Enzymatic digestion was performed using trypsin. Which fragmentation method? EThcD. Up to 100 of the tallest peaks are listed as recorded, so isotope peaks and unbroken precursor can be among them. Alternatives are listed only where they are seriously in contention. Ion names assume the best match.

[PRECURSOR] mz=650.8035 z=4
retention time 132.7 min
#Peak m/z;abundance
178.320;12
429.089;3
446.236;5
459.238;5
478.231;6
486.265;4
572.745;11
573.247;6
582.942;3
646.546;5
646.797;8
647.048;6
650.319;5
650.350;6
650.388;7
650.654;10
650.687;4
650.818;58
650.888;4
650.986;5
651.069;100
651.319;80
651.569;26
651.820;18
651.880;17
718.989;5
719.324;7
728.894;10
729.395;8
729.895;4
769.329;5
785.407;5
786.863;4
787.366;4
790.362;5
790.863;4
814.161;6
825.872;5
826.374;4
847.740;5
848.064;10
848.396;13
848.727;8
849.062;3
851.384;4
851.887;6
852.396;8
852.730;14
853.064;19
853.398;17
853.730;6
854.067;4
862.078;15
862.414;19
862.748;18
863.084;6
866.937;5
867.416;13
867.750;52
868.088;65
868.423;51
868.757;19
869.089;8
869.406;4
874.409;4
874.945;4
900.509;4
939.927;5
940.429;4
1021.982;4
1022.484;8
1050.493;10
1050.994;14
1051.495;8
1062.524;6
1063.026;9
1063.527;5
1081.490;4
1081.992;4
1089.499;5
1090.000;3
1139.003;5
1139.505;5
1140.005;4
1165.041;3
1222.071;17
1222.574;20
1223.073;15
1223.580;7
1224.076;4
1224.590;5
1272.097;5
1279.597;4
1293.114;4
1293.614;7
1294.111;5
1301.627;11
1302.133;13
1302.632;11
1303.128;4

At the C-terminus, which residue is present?
R (arginine).

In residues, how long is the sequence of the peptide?
23 residues in total.

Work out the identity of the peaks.
- 446.236: y4
- 582.942: b16+++
- 646.546: precursor-NH3++++
- 646.797: precursor-NH3++++ 13C
- 647.048: precursor-NH3++++ 13C2
- 718.989: b19+++
- 719.324: b19+++ 13C
- 769.329: y13++
- 790.362: c14++
- 790.863: c14++ 13C
- 825.872: y14++
- 826.374: y14++ 13C
- 874.409: z15++
- 939.927: y16++
- 940.429: y16++ 13C
- 1022.484: z9
- 1081.490: z19++
- 1081.992: z19++ 13C
- 1089.499: y19++
- 1090.000: y19++ 13C
- 1139.003: z20++
- 1139.505: z20++ 13C
- 1140.005: z20++ 13C2

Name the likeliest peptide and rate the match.
HGIDAVEDLLDSC[Carbamidomethyl]HALMNYGVDR - 90% / HGIDAVEDLIDSC[Carbamidomethyl]HALMNYGVDR - 10%
The I/L forms fit the peaks equally well.

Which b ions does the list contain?
b16 and b19.